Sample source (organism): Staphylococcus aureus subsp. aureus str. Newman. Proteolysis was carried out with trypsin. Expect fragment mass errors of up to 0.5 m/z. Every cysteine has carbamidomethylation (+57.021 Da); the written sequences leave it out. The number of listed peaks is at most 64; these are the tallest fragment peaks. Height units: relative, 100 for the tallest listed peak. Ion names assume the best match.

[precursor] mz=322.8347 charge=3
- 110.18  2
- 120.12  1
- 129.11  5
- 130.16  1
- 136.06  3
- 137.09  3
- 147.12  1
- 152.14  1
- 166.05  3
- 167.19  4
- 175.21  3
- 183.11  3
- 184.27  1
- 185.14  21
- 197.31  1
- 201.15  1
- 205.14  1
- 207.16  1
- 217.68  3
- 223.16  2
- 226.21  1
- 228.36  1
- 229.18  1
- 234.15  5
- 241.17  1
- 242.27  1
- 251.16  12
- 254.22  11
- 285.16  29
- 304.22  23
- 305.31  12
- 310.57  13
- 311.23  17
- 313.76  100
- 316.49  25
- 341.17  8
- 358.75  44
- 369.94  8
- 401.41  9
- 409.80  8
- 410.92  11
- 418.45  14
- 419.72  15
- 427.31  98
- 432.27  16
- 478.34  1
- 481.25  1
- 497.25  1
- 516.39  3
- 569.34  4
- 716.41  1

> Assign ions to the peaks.
* 110.18 = H immonium
* 129.11 = y1-H2O
* 223.16 = a2
* 251.16 = b2
* 285.16 = y5(2+)
* 358.75 = y6(2+)
* 410.92 = b7(2+)
* 427.31 = y7(2+)
* 432.27 = y4
* 569.34 = y5

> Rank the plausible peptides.
IHFHGNNK
Estimated probability: 99%